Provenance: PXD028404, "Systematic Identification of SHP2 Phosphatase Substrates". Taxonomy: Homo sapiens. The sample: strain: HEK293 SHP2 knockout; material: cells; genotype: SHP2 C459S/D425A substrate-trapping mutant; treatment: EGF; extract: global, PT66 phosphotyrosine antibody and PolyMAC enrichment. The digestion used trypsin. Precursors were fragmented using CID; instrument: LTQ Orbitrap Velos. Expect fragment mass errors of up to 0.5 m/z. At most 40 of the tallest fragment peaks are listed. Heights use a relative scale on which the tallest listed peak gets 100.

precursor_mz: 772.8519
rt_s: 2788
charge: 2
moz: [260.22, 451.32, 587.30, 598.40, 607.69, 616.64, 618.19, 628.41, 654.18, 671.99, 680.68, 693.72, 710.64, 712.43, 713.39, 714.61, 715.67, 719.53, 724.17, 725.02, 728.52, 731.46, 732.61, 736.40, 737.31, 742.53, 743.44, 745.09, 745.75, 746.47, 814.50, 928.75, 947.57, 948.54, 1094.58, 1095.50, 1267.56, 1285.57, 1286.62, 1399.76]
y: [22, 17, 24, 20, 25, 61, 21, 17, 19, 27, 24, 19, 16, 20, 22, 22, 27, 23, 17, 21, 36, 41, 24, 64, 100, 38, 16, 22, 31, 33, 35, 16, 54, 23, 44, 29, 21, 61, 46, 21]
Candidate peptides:
1. ALEHFTDLY(+79.97)DIK, very high, 99%
PTMs: phosphorylation on Y9; Formula: C68H102N15O24P; Calculated mass: 1543.6960 Da; Cleavages seen: 6 of 11; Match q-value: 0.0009; Taxon: Homo sapiens; Precursor neutral mass: 1543.689 Da; Residues whose order the peaks leave open: L2-E3, T6-D7, L8-D10, I11-K12
Fragment matches: y2 = 260.22 | b4 = 451.32 | b5 = 598.40 | y9 2+ = 616.64 | y10-H2O 2+ = 671.99 | y5-H2O = 713.39 | y5 = 731.46 | y5 13C = 732.61 | y11 2+ = 737.31 | b7 = 814.50 | y7 = 947.57 | y7 13C = 948.54 | y8 = 1094.58 | y8 13C = 1095.50 | b10-H2O = 1267.56 | b10 = 1285.57 | b10 13C = 1286.62